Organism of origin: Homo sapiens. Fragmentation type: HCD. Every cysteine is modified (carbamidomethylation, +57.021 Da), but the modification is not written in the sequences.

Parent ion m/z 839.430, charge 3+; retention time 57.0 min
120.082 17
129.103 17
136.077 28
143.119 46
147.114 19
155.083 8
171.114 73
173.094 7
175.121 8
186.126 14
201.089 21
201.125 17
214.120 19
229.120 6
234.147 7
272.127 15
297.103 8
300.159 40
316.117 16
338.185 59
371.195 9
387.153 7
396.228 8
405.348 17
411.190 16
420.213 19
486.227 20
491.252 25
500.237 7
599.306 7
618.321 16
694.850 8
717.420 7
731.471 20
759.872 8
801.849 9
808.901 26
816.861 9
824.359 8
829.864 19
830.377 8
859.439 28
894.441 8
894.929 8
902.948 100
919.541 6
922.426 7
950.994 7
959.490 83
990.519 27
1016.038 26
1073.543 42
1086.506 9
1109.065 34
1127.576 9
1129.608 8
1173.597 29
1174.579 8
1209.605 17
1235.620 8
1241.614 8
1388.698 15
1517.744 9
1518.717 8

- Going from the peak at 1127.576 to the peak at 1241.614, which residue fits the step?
  They sit 114.038 apart, and that matches asparagine (N) (residue mass 114.043).

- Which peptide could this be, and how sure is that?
  1) VAEADIISTVEFNHSGELLATGDK	99%

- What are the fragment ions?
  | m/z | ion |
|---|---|
| 902.948 | y17^2 |
| 959.490 | y18^2 |
| 171.114 | b2 |
| 143.119 | a2 |
| 1073.543 | y20^2 |
| 300.159 | b3 |
| 1109.065 | y21^2 |
| 1173.597 | y22^2 |
| 859.439 | y16^2 |
| 990.519 | y10 |
| 808.901 | y15^2 |
| 1016.038 | y19^2 |
| 491.252 | y5 |
| 201.089 | int. AE |
| 486.227 | b5 |
| 420.213 | y4 |
| 147.114 | y1 |
| 129.103 | y1-H2O |
| 120.082 | immonium F |
| 201.125 | int. IS |
| 316.117 | int. EAD |
| 272.127 | int. AEA |
| 1388.698 | y13 |
| 1517.744 | y14 |
| 371.195 | b4 |
| 1127.576 | y11 |
| 694.850 | y13^2 |
| 1241.614 | y12 |
| 894.441 | y17-NH3^2 |
| 155.083 | int. AT-H2O |
| 717.420 | y7 |
| 599.306 | b6 |
| 387.153 | int. AEAD |
| 173.094 | int. AT |
| 950.994 | y18-NH3^2 |
| 229.120 | int. DI |

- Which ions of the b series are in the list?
  b2, b3, b4, b5 and b6.

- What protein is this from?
  Serine/threonine-protein phosphatase 2A 55 kDa regulatory subunit B alpha isoform (PPP2R2A, P63151), residues 25 to 48.

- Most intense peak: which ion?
  Peak m/z 902.948 -> y17^2: the last 17 residues (STVEFNHSGELLATGDK), charge 2+.

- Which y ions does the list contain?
  y1, y4, y5, y7, y10, y11, y12, y13, y14, y15, y16, y17, y18, y19, y20, y21 and y22.